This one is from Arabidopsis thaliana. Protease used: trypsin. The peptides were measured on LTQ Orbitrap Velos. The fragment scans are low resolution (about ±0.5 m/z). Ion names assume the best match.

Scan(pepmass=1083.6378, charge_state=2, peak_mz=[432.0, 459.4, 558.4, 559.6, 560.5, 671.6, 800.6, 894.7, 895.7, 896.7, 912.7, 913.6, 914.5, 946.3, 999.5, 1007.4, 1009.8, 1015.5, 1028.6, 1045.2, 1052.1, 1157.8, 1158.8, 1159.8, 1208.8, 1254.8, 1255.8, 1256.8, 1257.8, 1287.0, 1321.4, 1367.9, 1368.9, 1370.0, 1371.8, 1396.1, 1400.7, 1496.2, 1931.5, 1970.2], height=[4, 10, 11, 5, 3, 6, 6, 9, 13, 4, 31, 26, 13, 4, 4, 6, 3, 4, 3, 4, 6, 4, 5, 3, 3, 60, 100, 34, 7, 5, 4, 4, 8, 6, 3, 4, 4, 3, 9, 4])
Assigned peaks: 1157.8 is y(11), 1254.8 is y(12) +P, 1367.9 is y(13) +L, 459.4 is b(4), 558.4 is b(5) +V, 671.6 is b(6) +L, 912.7 is b(8) +KL, 1009.8 is b(9) +P, 894.7 is b(8)-H2O, 895.7 is b(8)-NH3, 559.6 is b(5) M+1, 896.7 is b(8)-NH3 M+1
Peptide: [+26.0157]-LYGVVLKLPPPAVPVTASYR - 0.35
Measured neutral mass: 2165.261 Da